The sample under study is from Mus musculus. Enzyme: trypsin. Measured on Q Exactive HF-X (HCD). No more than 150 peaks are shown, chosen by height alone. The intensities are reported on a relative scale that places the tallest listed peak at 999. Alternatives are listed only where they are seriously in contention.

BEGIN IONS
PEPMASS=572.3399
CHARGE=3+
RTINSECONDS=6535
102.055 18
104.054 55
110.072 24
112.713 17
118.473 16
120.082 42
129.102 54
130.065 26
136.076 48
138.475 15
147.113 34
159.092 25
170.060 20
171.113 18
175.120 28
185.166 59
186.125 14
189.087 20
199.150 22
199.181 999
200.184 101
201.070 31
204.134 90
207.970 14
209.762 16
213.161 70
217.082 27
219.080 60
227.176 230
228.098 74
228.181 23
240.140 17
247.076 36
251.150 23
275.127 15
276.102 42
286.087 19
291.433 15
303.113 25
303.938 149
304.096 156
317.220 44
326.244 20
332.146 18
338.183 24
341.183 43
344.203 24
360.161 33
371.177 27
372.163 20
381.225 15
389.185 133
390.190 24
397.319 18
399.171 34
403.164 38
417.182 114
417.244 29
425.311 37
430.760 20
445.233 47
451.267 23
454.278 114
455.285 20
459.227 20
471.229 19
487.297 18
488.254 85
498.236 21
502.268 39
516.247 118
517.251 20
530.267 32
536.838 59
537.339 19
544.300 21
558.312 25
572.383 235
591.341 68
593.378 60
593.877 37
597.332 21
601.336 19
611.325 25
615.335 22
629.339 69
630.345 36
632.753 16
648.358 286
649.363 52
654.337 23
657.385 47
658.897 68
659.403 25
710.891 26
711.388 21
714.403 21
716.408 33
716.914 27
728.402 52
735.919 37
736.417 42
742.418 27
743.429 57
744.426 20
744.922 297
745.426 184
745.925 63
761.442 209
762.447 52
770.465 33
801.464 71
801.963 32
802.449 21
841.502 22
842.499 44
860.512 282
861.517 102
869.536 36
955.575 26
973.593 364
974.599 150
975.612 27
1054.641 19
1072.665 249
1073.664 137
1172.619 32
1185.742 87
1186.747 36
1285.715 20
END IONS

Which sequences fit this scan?
LLGN[Deamidated]MIVIVLGHHLGK (confidence 0.99)

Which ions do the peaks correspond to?
199.181: a2, 973.593: y9, 744.922: y14^2+, 648.358: y6, 860.512: y8, 1072.665: y10, 227.176: b2, 761.442: y7, 745.426: y14^2+ isotope, 304.096: int GN[Deamidated]M, 974.599: y9 isotope, 1073.664: y10 isotope, 417.182: int LGN[Deamidated]M, 454.278: y4, 861.517: y8 isotope, 200.184: a2 isotope, 204.134: y2, 1185.742: y11, 801.464: y15^2+, 213.161: int IV, 658.897: y12^2+, 591.341: y5, 745.925: y14^2+ 2nd isotope, 219.080: int N[Deamidated]M-28, 593.378: y11^2+, 536.838: y10^2+, 185.166: int IV-28, 104.054: imm M, 129.102: y1-18, 649.363: y6 isotope, 762.447: y7 isotope, 445.233: int LGHH, 317.220: y3, 502.268: a5, 593.877: y11^2+ isotope, 425.311: int IVIV, 247.076: int N[Deamidated]M, 1186.747: y11 isotope, 147.113: y1, 716.408: y13^2+, 360.161: int N[Deamidated]MI, 530.267: b5, 801.963: y15^2+ isotope, 742.418: b7, 716.914: y13^2+ isotope, 659.403: y12^2+ isotope, 344.203: int MIV, 110.072: imm H, 228.181: b2 isotope, 251.150: int HL, 326.244: int IVI, 455.285: y4 isotope, 430.760: y8^2+, 459.227: int N[Deamidated]MIV, 537.339: y10^2+ isotope, 487.297: y9^2+, 171.113: int LG, 332.146: int GHH, 275.127: int HH, 381.225: y7^2+, 186.125: y2-18

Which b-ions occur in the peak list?
b2, b5 and b7.

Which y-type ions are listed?
y1, y2, y3, y4, y5, y6, y7, y8, y9, y10, y11, y12, y13, y14 and y15.

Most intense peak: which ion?
The ion a2 accounts for m/z 199.181: the first 2 residues (LL), charge 1+, minus CO.